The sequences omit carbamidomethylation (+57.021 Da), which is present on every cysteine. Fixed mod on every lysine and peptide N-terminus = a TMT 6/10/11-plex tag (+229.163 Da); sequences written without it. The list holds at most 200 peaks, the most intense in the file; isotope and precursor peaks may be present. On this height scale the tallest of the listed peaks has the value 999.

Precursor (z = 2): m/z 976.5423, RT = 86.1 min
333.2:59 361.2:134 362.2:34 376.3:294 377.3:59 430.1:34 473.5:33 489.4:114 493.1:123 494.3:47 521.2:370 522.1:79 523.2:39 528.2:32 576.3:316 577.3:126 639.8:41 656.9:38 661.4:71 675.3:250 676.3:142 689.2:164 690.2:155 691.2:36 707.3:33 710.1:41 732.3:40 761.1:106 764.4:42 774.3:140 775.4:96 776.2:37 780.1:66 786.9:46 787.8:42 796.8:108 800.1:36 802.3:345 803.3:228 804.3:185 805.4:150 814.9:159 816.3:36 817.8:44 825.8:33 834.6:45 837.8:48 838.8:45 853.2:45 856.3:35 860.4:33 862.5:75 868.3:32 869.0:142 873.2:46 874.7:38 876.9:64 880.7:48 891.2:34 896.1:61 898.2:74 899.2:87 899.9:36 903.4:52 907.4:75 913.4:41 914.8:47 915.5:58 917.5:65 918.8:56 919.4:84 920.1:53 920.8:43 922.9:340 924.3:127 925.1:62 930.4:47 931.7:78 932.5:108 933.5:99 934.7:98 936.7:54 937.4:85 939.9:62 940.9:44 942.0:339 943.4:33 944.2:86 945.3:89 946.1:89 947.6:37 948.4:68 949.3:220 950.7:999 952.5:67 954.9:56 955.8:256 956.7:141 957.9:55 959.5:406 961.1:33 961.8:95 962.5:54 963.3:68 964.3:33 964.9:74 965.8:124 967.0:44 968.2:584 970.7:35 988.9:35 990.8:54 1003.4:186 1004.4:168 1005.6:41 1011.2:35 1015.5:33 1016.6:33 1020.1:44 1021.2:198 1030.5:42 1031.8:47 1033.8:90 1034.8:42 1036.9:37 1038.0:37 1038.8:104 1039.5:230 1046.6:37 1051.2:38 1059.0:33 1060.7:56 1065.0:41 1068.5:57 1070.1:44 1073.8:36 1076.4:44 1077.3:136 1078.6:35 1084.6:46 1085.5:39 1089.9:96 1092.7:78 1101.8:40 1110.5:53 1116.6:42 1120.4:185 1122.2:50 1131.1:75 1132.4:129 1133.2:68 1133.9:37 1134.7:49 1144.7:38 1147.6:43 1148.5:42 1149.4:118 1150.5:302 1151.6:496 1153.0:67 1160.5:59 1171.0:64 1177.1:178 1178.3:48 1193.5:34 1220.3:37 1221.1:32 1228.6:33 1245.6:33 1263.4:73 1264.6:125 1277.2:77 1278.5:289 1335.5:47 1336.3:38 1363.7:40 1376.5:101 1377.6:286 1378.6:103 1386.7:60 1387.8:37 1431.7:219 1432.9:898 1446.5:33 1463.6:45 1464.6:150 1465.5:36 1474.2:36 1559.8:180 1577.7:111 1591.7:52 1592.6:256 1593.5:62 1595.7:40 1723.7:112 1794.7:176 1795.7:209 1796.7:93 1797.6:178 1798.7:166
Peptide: MCPAIFAQEVSLK
Confidence in the match: 0.99
Not ruled out: n/a
Modified residues: only the fixed ones
Chemical formula: C82[13C]8H148N18[15N]2O23S2
Calculated monoisotopic mass: 1951.0677 Da
Precursor mass error: +1.2 ppm
Matched intensity: 21%
Cleavages seen: 10 of 12
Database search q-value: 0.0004
Taxon: Mus musculus
Observed mass: 1951.070 Da
Order taken from the database: P3-A4, L12-K13
Identified fragments:
576.3  y3
675.3  y4
804.3  y5
932.5  y6
1003.4  y7
1150.5  y8
1431.7  y11
1591.7  y12
521.2  b2
689.2  b4
802.3  b5
949.3  b6
1376.5  b10
1463.6  b11
1245.6  y9-H2O
1446.5  b11-NH3
493.1  a2
774.3  a5
968.2  precursor-NH3++
522.1  b2 isotope
577.3  y3 isotope
676.3  y4 isotope
803.3  b5 isotope

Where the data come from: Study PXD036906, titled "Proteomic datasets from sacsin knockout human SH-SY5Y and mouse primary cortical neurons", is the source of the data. The sample comes from Mus musculus. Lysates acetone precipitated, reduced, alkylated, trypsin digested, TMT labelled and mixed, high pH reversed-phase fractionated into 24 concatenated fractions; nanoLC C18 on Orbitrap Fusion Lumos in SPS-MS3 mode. Protease: trypsin. The technique used to fragment the peptides was CID. Fragment tolerance: 0.5 m/z.